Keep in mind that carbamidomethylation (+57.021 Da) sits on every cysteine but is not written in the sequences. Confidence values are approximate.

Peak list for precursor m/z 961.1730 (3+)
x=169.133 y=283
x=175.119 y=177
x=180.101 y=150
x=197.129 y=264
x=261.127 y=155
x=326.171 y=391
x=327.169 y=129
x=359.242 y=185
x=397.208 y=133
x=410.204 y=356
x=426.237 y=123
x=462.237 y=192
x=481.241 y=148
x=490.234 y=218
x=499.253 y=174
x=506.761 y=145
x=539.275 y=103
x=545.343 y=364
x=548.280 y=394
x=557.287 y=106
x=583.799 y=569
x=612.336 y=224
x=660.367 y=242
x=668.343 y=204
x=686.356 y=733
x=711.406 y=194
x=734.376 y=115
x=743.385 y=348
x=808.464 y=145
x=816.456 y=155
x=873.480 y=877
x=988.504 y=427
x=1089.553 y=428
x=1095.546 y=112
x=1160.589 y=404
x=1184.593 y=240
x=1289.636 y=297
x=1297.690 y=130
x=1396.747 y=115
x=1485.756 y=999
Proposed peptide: IM(ox)TGAPVPTGATAIVPVEATDGGVDSVAIR
P(correct): 0.99
Mods: oxidation on M2 | Elemental formula: C124H209N33O43S | Error: +2.4 ppm | Explained intensity: 75% | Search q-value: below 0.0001 | From protein: Molybdopterin molybdenumtransferase 2 (moaE2, P9WJQ5) | Protein positions: 96-125 | Order not shown by the fragments: I1-M2, T3-A5, P6-V7, P8-A13, P16-V17, G23-V24, S26-V27, A28-I29
Labelled peaks:
ion	m/z
y1	175.119
b2-CH4SO	197.129
b2	261.127
internal PVE	326.171
internal TGAP	327.169
y3	359.242
internal PVEA	397.208
b5-CH4SO	426.237
a5	462.237
b5	490.234
internal PTGATA	499.253
y5	545.343
y6	660.367
b7-H2O	668.343
b7	686.356
y15-H2O^2	734.376
y15^2	743.385
y8	816.456
y9	873.480
y10	988.504
y11	1089.553
b12-H2O	1095.546
y12	1160.589
b13	1184.593
y13	1289.636
b14	1297.690
b15	1396.747
y15	1485.756

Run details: Sample: Mycobacterium tuberculosis H37Rv. The peptides result from digestion with trypsin. Acquired on Orbitrap Eclipse.